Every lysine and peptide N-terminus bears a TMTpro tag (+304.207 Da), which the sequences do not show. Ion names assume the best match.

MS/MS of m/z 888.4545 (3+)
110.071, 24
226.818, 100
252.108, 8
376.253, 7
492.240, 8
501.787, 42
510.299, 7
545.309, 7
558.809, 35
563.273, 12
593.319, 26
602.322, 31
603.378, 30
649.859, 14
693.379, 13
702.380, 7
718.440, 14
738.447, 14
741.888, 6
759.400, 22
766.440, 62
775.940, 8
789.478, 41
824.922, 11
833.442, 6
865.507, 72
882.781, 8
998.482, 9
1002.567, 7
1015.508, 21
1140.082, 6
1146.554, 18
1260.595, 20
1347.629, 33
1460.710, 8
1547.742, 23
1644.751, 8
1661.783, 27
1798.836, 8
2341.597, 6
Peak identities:
y3	492.24
y4	563.27
y8	1015.51
y9	1146.55
y10	1260.60
y11	1347.63
y12	1460.71
y13	1547.74
y14	1661.78
y15	1798.84
b1	376.25
b4	603.38
b5	766.44
b6	865.51
b7	1002.57
b7++	501.79
b8++	558.81
b9++	602.32
b11++	702.38
b12++	759.40
b13++	824.92
y8-NH3	998.48
y14-NH3	1644.75
b9-H2O++	593.32
b10-H2O++	649.86
b11-H2O++	693.38
a5	738.45
parent-NH3+++	882.78
HN internal	252.11
Imm-H	110.07
Peptide: AGLGYVHNSLSNMQPQVAMWR - 99%
Monoisotopic mass: 2662.3433 Da | Observed mass: 2662.342 Da

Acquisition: The enzyme used for digestion was trypsin. Source instrument: Orbitrap Fusion Lumos.